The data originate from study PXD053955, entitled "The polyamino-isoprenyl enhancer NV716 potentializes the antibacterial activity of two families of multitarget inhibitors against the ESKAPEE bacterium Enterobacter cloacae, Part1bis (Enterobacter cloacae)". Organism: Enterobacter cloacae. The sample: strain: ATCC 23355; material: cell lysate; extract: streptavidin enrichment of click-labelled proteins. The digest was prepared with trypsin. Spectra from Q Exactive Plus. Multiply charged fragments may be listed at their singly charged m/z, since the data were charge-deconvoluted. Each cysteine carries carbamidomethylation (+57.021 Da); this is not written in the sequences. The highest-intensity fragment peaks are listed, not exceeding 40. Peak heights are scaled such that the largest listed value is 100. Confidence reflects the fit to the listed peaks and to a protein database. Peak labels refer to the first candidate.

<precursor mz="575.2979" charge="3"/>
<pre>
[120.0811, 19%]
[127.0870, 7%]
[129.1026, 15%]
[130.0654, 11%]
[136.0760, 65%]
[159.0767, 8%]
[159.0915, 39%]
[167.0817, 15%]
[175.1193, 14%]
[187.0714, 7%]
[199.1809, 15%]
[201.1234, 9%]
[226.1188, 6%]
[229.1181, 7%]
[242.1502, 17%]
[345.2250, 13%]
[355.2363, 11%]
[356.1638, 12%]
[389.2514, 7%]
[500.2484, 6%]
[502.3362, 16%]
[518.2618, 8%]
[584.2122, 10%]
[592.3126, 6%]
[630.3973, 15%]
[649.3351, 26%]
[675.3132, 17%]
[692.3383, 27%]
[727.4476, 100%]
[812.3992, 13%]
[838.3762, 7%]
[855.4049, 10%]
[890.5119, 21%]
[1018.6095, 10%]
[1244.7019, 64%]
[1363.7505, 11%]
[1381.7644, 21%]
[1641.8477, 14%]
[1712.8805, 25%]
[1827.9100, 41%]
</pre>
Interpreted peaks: 692.3383 [y6] | 855.4049 [y7] | 242.1502 [b2] | 355.2363 [b3] | 129.1026 [y1-H2O] | 675.3132 [y6-NH3] | 838.3762 [y7-NH3] | 136.0760 [immonium Y] | 159.0915 [immonium W]
Peptide: IQLIGGTWYGGEMK[Carbamyl]K
Confidence in the match: very low
Observed mass: 1722.872 Da